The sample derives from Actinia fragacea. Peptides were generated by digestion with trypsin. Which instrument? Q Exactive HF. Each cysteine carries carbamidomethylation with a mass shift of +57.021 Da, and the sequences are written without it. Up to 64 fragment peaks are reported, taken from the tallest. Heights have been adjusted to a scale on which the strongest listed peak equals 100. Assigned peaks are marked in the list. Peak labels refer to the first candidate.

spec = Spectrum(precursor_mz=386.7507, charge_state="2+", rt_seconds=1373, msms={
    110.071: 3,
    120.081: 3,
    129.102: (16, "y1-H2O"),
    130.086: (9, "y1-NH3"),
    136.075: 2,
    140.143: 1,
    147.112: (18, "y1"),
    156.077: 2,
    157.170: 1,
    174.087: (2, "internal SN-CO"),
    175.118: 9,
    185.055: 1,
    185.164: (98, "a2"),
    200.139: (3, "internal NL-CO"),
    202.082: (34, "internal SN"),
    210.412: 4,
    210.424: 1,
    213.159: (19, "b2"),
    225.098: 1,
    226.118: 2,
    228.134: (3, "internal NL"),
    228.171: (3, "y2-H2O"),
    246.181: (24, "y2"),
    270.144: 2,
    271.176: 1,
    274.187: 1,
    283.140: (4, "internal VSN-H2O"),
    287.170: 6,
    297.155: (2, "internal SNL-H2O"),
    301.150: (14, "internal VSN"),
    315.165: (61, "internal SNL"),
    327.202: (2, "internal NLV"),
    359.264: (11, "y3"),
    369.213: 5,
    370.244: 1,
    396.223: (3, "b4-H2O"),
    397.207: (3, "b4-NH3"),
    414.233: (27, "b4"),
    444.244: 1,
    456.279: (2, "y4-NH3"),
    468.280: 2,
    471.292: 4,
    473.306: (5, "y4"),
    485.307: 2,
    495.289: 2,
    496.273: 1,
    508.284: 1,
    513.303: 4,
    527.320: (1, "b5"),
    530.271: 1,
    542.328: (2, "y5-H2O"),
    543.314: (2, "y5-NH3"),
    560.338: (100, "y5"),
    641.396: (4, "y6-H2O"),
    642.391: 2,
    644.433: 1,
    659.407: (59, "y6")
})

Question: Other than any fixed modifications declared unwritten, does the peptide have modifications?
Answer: No, nothing to report.

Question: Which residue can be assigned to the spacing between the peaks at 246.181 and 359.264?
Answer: Observed 113.083, residue mass 113.084, matched to leucine or isoleucine (L/I).

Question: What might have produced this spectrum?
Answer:
1) IVSNLVK (very likely, 95%)

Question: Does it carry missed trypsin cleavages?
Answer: Missed cleavages: none.

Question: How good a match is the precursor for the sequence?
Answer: The theoretical m/z is 386.7500, which gives an error of +1.8 ppm.